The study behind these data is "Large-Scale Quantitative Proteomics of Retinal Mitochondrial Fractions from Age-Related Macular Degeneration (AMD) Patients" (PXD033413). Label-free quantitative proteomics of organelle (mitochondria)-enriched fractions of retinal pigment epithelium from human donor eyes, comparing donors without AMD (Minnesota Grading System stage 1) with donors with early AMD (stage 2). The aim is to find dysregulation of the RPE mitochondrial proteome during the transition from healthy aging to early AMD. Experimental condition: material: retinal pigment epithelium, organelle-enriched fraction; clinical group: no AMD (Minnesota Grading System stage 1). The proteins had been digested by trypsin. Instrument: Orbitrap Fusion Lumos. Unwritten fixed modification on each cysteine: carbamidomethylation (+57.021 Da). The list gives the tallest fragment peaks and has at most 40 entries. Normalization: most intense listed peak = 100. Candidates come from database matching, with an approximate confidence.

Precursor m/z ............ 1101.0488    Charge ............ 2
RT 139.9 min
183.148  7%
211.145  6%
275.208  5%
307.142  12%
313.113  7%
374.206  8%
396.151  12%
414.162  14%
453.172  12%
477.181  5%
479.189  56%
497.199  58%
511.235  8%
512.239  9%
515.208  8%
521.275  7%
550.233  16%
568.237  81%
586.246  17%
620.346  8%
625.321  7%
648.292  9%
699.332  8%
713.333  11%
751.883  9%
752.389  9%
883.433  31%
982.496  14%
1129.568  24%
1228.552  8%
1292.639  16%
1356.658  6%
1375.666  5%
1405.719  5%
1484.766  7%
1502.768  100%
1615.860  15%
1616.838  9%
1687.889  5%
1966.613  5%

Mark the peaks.
- int. LP-CO, 183.148
- int. LP, 211.145
- y2, 275.208
- b4, 313.113
- int. PLY, 374.206
- b5-H2O, 396.151
- b5, 414.162
- b6-H2O, 497.199
- b6, 515.208
- int. PLYF, 521.275
- b7-H2O, 568.237
- b7, 586.246
- int. PLYFV, 620.346
- b8, 699.332
- y5, 713.333
- y12²⁺, 751.883
- y12²⁺ iso1, 752.389
- y7, 883.433
- y8, 982.496
- y9, 1129.568
- y10, 1292.639
- b14, 1375.666
- y11, 1405.719
- y12-H2O, 1484.766
- y12, 1502.768
- y13, 1615.860

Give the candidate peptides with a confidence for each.
(pyro)-QSGGTTALPLYFVGLYCDKK
Confidence: 99%

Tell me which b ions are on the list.
b4, b5, b6, b7, b8 and b14.

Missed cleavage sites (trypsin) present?
The sequence shows 1: after K19.